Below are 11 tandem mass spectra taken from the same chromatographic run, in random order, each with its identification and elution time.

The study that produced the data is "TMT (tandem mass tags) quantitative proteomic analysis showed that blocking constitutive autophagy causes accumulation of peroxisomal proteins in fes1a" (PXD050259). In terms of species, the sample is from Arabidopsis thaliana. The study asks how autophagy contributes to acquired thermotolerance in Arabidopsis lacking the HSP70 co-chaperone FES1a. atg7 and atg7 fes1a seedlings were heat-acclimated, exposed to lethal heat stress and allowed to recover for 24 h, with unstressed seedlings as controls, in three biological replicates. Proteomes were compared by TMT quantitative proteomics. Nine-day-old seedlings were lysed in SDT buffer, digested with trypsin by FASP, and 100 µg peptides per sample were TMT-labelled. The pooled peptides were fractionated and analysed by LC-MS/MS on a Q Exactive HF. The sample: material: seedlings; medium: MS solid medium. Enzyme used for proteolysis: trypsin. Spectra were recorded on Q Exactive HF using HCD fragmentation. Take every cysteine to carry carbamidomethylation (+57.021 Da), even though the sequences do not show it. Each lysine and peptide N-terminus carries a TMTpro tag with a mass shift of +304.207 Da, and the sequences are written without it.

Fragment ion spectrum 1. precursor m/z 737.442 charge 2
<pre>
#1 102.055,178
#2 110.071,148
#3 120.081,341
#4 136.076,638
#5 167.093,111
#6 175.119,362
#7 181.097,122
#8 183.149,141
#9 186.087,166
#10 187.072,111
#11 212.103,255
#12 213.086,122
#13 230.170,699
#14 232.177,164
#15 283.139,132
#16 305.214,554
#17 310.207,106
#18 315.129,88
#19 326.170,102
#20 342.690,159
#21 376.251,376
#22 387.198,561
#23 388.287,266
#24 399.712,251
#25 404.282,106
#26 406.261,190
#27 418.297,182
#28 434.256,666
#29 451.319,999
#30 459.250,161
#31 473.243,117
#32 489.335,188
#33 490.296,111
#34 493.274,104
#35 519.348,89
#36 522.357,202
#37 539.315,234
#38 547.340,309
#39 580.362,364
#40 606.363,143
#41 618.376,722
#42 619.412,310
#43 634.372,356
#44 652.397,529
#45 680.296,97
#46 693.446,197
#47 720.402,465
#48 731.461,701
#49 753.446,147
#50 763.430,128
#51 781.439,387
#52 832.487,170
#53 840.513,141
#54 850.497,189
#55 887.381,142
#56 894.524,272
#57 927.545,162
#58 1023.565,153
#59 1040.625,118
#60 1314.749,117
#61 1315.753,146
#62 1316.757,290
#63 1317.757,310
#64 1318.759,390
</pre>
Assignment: ELSFIEK
Match probability: 0.99
Ion assignments:
mz,ion
451.32,y1
434.26,b1
305.21,whole tag
781.44,b4
580.36,y2
634.37,b3
120.08,Imm-F
547.34,b2
894.52,b5
693.45,y3
406.26,a1
102.06,Imm-E
927.55,y5
1023.57,b6
753.45,a4
840.51,y4
763.43,b4-H2O
1040.63,y6
519.35,a2
Likely co-fragmented peptide: AYLPTLYAEGPSGSDPDR/3 at m/z 738.37, with y1 175.12, y3 387.20, b2 539.32, b3 652.40, b5 850.50, y9 887.38
Recorded at 70.7 min

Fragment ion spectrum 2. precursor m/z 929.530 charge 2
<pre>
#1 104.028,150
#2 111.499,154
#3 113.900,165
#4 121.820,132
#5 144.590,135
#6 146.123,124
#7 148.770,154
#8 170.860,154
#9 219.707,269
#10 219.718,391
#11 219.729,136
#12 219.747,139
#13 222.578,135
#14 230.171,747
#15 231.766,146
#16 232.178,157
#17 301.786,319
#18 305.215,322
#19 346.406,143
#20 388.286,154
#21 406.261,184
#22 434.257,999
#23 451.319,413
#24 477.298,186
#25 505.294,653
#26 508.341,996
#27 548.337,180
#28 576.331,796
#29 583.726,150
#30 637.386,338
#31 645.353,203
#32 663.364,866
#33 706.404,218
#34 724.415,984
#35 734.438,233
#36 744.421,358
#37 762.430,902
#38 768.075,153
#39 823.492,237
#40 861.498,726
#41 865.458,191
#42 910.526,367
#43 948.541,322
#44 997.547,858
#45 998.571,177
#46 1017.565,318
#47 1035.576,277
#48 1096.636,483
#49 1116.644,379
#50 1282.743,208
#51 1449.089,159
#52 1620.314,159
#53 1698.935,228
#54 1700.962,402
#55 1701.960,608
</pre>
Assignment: EAASVVSSVSEGK
Match probability: 0.90
Ion assignments:
mz,ion
434.26,b1
508.34,y2
724.42,y4
762.43,b5
663.36,b4
997.55,y7
576.33,b3
861.50,b6
505.29,b2
1096.64,y8
451.32,y1
910.53,y6
744.42,b5-H2O
637.39,y3
305.22,whole tag
948.54,b7
1017.57,b8-H2O
1035.58,b8
823.49,y5
734.44,a5
706.40,y4-H2O
645.35,b4-H2O
477.30,a2
406.26,a1
548.34,a3
Recorded at 54.5 min

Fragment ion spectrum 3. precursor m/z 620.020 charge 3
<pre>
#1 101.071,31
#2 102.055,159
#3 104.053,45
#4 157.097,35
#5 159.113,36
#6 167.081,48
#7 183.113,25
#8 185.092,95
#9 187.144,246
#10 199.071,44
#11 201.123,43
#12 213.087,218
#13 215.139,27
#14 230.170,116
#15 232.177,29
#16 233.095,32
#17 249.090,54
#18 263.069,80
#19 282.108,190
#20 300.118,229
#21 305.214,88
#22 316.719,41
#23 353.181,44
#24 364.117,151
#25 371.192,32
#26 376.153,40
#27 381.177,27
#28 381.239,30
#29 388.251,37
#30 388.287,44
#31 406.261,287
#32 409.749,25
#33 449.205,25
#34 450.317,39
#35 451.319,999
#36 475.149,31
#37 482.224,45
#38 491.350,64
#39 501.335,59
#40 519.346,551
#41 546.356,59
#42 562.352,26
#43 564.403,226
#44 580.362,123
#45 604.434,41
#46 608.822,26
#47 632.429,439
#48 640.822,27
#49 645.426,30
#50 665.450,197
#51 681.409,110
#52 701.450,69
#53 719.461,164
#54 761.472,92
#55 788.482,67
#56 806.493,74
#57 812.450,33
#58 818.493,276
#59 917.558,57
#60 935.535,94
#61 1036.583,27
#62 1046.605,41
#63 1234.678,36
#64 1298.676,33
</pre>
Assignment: TLLEGVEMTEK
Match probability: 0.99
Ion assignments:
mz,ion
451.32,y1
519.35,b2
632.43,b3
406.26,b1
818.49,b5
102.06,Imm-E
580.36,y2
681.41,y3
761.47,b4
305.21,whole tag
491.35,a2
501.34,b2-H2O
917.56,b6
104.05,Imm-M
604.43,a3
1046.61,b7
157.10,int GV
812.45,y4
233.10,int MT
562.35,y2-H2O
Likely co-fragmented peptide: TILSSETM(+15.99)DIPDSVTIK/4 at m/z 619.34, with y2 564.40, y3 665.45, b4 719.46, b5 806.49, b6 935.54, b7 1036.58
Recorded at 74.3 min

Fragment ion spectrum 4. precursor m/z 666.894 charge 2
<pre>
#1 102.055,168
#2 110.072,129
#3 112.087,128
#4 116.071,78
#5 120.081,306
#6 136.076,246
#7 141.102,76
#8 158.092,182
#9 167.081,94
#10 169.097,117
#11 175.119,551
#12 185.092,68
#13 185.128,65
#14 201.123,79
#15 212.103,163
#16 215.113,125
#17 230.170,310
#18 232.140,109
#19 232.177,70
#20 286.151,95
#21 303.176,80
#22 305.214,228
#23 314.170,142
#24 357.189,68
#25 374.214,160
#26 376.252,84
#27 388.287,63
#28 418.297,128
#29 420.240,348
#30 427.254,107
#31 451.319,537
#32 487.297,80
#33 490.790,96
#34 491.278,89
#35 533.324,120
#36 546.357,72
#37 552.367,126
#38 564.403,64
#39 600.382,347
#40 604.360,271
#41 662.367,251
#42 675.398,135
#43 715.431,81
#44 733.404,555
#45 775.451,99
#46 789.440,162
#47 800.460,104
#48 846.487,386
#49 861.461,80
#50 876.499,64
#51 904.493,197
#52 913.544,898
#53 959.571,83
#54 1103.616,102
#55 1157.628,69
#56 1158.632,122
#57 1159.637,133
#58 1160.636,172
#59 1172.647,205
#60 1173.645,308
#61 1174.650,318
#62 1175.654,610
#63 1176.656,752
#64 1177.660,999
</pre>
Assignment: DLAELIAAGR
Match probability: 0.99
Ion assignments:
mz,ion
913.54,y9
733.40,b4
175.12,y1
846.49,b5
420.24,b1
600.38,y6
604.36,b3
305.21,whole tag
158.09,y1-NH3
102.06,Imm-E
374.21,y4
314.17,int LAE
112.09,Imm-R-NH3
215.11,y2-NH3
533.32,b2
232.14,y2
427.25,int LAEL
800.46,y8
286.15,y3-NH3
959.57,b6
487.30,y5
303.18,y3
357.19,y4-NH3
Recorded at 75.1 min

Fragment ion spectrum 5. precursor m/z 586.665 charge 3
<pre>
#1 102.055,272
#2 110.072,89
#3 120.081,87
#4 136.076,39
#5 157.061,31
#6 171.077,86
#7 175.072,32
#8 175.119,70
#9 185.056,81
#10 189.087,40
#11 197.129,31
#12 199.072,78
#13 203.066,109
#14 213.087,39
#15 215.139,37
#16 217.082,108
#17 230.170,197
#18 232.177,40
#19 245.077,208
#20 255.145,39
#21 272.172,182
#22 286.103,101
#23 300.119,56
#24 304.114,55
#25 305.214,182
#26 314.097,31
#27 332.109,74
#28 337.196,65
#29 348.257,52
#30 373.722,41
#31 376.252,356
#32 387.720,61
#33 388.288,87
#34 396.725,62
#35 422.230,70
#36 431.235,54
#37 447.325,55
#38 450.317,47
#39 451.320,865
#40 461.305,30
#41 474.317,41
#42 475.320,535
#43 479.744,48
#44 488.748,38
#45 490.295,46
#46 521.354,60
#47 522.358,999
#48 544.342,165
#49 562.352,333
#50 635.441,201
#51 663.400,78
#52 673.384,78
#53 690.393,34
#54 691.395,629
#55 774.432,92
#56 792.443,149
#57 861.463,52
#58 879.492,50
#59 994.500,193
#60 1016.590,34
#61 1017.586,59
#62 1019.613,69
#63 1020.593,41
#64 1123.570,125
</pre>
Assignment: AVSETSDELAK
Match probability: 0.99
Ion assignments:
mz,ion
522.36,y2
451.32,y1
691.40,b4
475.32,b2
376.25,b1
562.35,b3
102.06,Imm-E
245.08,int DE
635.44,y3
994.50,b7
305.21,whole tag
544.34,b3-H2O
792.44,b5
203.07,int SD
217.08,int SE
286.10,int TSD-H2O
774.43,b5-H2O
171.08,int TS-H2O
185.06,int SD-H2O
663.40,a4
673.38,b4-H2O
199.07,int SE-H2O
332.11,int SDE
447.33,a2
304.11,int TSD
861.46,b6-H2O
348.26,a1
879.49,prec(2+)
189.09,int TS
175.07,int SD-CO
314.10,int SDE-H2O
Recorded at 44.9 min

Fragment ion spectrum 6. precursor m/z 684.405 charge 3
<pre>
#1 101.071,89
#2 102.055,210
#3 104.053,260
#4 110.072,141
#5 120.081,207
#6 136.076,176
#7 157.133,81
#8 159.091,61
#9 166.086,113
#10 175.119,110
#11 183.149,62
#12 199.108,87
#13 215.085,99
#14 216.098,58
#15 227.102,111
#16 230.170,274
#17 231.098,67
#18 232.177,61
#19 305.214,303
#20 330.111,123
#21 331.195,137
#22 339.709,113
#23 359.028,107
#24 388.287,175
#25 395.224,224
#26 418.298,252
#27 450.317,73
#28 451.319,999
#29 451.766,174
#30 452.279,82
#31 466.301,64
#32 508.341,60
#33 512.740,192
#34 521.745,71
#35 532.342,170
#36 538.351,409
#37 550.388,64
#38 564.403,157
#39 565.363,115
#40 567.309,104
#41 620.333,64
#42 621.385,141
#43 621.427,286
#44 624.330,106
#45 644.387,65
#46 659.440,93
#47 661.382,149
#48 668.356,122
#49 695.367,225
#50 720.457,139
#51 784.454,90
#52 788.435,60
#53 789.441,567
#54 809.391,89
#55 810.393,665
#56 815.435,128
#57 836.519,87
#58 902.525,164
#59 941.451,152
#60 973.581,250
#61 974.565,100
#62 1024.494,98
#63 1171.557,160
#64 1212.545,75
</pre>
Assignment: LNEQLAIESQGLK
Match probability: 0.99
Ion assignments:
mz,ion
451.32,y1
789.44,b4
305.21,whole tag
621.43,y3
418.30,b1
102.06,Imm-E
532.34,b2
902.53,b5
564.40,y2
661.38,b3
101.07,Imm-Q
836.52,y5
Likely co-fragmented peptide: FDGADMTEVVM(+15.99)SK/3 at m/z 685.35, with y2 538.35, b2 567.31, b3 624.33, b4 695.37, y4 784.45, b5 810.39
Recorded at 70.2 min

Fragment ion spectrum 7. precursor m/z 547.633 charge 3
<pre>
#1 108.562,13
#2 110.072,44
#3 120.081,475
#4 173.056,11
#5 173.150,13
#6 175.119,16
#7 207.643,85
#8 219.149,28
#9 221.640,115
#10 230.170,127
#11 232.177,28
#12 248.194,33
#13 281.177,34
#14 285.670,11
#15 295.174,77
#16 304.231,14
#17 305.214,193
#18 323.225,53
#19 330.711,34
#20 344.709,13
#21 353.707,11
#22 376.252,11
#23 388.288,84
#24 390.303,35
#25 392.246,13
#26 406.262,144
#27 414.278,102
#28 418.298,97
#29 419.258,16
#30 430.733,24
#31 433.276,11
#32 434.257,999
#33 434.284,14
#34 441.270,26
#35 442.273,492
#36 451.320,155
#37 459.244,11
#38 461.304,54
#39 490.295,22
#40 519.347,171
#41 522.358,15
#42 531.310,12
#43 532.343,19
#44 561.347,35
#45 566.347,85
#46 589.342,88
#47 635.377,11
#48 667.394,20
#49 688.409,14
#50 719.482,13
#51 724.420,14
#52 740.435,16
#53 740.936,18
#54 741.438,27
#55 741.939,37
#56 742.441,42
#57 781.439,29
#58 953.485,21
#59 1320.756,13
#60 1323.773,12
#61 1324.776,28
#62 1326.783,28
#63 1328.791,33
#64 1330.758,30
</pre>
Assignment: HFVGDGGTDK
Match probability: 0.99
Ion assignments:
mz,ion
442.27,b1
120.08,Imm-F
305.21,whole tag
451.32,y1
221.64,b1(2+)
414.28,a1
589.34,b2
566.35,y2
295.17,b2(2+)
110.07,Imm-H
561.35,a2
781.44,y5
430.73,b5(2+)
953.49,y7
667.39,y3
688.41,b3
724.42,y4
344.71,b3(2+)
459.24,b6(2+)
353.71,y4-H2O(2+)
Recorded at 31.1 min

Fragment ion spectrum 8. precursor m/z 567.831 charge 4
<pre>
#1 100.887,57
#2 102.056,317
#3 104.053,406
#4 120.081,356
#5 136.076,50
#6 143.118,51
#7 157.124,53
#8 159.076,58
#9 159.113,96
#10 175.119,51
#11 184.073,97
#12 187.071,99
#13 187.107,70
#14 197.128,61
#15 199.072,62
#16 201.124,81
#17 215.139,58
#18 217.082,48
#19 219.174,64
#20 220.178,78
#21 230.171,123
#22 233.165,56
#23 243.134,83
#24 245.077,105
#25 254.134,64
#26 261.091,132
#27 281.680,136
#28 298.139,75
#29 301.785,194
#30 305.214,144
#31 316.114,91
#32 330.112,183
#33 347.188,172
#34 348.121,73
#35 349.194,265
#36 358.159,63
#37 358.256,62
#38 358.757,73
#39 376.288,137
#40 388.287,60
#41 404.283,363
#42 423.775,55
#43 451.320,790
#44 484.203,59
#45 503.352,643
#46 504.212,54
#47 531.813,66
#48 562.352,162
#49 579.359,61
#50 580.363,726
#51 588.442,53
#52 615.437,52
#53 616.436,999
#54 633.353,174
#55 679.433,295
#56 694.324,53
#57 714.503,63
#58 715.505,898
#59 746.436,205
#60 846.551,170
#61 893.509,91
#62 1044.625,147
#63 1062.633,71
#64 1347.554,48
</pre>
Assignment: VVLVMESVADELVEK
Match probability: 0.99
Ion assignments:
mz,ion
616.44,b3
715.51,b4
451.32,y1
580.36,y2
503.35,b2
104.05,Imm-M
404.28,b1
102.06,Imm-E
679.43,y3
330.11,int MES-H2O
846.55,b5
562.35,y2-H2O
305.21,whole tag
376.29,a1
281.68,y2-H2O(2+)
261.09,int ME
245.08,int DE
187.07,int AD
159.11,int SV-CO
316.11,int ADE
243.13,int EL
348.12,int MES
187.11,int SV
358.16,int DEL
199.07,int ES-H2O
159.08,int AD-CO
215.14,int EL-CO
588.44,a3
217.08,int ES
Recorded at 83.1 min

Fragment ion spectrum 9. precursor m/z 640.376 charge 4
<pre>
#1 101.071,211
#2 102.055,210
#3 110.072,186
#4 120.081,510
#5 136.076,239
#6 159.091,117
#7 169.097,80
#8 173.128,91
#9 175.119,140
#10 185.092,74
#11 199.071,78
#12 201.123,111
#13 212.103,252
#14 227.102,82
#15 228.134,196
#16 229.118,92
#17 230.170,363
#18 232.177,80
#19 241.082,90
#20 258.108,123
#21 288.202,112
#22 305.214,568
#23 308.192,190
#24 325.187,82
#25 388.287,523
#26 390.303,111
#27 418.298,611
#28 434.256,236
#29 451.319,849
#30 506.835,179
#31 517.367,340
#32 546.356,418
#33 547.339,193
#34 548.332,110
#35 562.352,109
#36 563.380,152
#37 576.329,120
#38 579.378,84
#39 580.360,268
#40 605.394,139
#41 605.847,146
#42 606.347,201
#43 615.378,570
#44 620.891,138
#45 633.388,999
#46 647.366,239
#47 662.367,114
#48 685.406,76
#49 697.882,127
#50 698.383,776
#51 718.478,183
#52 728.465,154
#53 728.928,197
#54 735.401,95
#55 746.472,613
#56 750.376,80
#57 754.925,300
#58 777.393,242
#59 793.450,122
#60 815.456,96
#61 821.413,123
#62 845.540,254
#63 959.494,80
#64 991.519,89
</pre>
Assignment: LQSIVQESEDLKEK
Match probability: 0.99
Ion assignments:
mz,ion
633.39,b3
451.32,y1
746.47,b4
418.30,b1
615.38,b3-H2O
305.21,whole tag
546.36,b2
580.36,y2
845.54,b5
101.07,Imm-Q
102.06,Imm-E
728.93,y7(2+)
228.13,int VQ
718.48,a4
506.84,y3(2+)
728.47,b4-H2O
563.38,y4(2+)
605.39,a3
620.89,y5(2+)
258.11,int QE
793.45,y8(2+)
390.30,a1
201.12,int SI
562.35,y2-H2O
229.12,int DL
173.13,int SI-CO
685.41,y6(2+)
Recorded at 75.1 min

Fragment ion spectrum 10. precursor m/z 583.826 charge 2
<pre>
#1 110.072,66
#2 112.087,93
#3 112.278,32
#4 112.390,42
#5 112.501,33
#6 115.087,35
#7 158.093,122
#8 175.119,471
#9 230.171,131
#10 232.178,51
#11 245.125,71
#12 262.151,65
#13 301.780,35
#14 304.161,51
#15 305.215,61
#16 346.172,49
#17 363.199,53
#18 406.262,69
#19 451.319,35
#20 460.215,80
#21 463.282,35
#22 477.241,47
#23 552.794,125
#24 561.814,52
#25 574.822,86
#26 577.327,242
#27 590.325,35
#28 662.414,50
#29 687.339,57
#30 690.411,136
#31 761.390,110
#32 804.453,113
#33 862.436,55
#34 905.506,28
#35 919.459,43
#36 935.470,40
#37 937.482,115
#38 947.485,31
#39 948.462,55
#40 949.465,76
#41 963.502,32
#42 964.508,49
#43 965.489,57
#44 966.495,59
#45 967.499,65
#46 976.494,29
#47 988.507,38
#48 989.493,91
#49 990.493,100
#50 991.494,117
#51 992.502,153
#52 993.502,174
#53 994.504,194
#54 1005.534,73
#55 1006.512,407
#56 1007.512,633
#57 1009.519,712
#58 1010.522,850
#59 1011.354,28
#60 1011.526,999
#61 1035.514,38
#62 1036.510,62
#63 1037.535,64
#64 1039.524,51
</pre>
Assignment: TGNLNTSR
Match probability: 0.99
Ion assignments:
mz,ion
175.12,y1
577.33,b3
690.41,b4
158.09,y1-NH3
804.45,b5
761.39,y7
112.09,Imm-R-NH3
574.82,prec-H2O(2+)
460.22,y4-NH3
245.13,y2-NH3
406.26,b1
262.15,y2
305.22,whole tag
687.34,y6-NH3
363.20,y3
662.41,a4
346.17,y3-NH3
477.24,y4
463.28,b2
590.33,y5
905.51,b6
Recorded at 18.6 min

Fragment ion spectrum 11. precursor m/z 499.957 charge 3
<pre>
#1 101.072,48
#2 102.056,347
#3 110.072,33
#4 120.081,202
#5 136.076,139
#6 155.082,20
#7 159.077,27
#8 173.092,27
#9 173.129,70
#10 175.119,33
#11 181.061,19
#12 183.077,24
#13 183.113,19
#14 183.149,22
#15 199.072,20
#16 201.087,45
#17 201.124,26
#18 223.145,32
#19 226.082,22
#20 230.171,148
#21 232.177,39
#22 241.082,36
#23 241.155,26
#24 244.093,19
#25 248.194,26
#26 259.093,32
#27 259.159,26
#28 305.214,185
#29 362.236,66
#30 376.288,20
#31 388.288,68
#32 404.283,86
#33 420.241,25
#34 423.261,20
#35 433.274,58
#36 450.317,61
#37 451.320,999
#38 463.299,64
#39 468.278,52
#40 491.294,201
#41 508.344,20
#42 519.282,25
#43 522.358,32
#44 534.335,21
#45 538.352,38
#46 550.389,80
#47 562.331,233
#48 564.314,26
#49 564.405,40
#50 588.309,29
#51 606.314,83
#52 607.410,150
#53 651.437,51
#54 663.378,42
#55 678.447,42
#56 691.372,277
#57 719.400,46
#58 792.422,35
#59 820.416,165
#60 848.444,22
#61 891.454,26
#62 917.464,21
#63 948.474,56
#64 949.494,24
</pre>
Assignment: WAEEAGVK
Match probability: 0.99
Ion assignments:
mz,ion
451.32,y1
102.06,Imm-E
691.37,b3
562.33,b2
491.29,b1
305.21,whole tag
820.42,b4
607.41,y3
550.39,y2
463.30,a1
948.47,b6
201.09,int AE
663.38,a3
678.45,y4
241.08,int EE-H2O
792.42,a4
259.09,int EE
173.09,int AE-CO
891.45,b5
183.08,int AE-H2O
534.34,a2
Recorded at 54.1 min